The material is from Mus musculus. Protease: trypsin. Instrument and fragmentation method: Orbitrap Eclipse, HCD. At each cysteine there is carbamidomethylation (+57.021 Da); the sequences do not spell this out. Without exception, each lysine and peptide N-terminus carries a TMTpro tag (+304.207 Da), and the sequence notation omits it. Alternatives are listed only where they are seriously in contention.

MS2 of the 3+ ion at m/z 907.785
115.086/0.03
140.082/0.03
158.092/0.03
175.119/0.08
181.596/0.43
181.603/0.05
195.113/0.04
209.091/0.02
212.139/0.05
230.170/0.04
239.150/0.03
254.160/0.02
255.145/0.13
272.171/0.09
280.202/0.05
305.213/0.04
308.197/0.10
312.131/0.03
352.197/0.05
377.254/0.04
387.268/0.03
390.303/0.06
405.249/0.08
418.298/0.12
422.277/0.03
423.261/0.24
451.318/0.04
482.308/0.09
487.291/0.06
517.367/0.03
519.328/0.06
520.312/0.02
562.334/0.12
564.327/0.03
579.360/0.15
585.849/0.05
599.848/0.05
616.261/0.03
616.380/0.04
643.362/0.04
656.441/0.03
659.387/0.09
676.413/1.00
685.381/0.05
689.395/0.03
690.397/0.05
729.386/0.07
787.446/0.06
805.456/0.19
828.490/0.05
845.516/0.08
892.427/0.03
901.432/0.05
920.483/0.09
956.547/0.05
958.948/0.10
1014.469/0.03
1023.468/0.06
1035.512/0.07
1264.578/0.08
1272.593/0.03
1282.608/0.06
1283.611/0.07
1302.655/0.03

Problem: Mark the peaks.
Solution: 676.41 y6; 423.26 b5++; 805.46 y7; 579.36 y5; 255.15 y2-NH3; 418.30 b1; 562.33 y5-NH3; 308.20 PPL internal; 958.95 b16++; 482.31 y4; 272.17 y2; 920.48 y8; 659.39 y6-NH3; 845.52 b5; 405.25 PPPL internal; 175.12 y1; 1264.58 y11; 729.39 b12++; 1035.51 y9; 487.29 b6++; 787.45 y7-H2O; 390.30 a1; 1023.47 b17++; 901.43 b15++; 956.55 b6-NH3; 599.85 b9++; 828.49 b5-NH3; 305.21 tag ion; 643.36 b10++; 195.11 PP internal; 517.37 b2; 158.09 y1-NH3; 656.44 b3-NH3; 564.33 b8++; 892.43 b15-H2O++; 1014.47 b17-H2O++; 254.16 y2-H2O

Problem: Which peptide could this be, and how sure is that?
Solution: IVRGDQPGASGDNDDDEPPPLPR 99%

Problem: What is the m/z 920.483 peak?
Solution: The annotation at m/z 920.483 is y8, which stands for the last 8 residues (DEPPPLPR), charge 1+.

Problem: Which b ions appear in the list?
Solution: b1, b2, b5, b6, b8, b9, b10, b12, b15, b16 and b17.

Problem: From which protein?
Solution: Membrane-associated progesterone receptor component 1 (Pgrmc1, O55022), residues 45 to 67.

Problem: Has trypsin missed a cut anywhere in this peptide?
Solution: Cleavage did not occur after R3; the total is 1.